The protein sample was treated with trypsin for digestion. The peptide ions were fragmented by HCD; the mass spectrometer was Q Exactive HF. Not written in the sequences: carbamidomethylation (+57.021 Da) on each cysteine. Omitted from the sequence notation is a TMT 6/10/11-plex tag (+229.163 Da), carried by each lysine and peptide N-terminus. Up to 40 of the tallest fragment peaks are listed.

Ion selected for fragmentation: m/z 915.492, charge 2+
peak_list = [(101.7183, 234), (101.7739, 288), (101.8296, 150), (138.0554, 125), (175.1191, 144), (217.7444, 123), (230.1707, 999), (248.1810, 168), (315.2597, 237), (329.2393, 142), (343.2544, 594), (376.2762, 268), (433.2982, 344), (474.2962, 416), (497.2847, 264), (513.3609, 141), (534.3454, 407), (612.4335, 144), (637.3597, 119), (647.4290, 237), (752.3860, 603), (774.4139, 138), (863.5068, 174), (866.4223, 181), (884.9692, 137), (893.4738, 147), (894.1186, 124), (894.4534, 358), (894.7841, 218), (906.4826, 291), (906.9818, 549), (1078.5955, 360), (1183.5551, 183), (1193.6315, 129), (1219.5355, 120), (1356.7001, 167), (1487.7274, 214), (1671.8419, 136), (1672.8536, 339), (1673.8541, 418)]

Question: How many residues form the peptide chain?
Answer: A total of 12 residues.

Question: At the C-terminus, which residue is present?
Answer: Lysine (K)

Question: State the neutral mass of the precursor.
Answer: The calculation (m/z − 1.00728) × 2 returns 1828.969 Da.

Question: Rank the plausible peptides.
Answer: LMYDNTSEITGK
How sure: very strong

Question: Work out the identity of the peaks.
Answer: {"intact tag": 230.17, "a1": 315.26, "b1": 343.25, "y1": 376.28, "y2": 433.30, "b2": 474.30, "y3": 534.35, "b3": 637.36, "y4": 647.43, "b4": 752.39, "y6": 863.51, "b5": 866.42, "p-H2O++": 906.48, "p-NH3++": 906.98, "y8": 1078.60, "b8": 1183.56, "y9": 1193.63, "y11": 1487.73}

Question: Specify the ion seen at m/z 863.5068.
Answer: Peak m/z 863.5068 -> y6: the last 6 residues (SEITGK), charge 1+.

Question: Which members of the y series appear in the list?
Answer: y1, y2, y3, y4, y6, y8, y9 and y11.

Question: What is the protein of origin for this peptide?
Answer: E3 ubiquitin-protein ligase (Ubr1, D5MTG9), residues 1053 to 1064 (not unique: other genes encoding it, 1).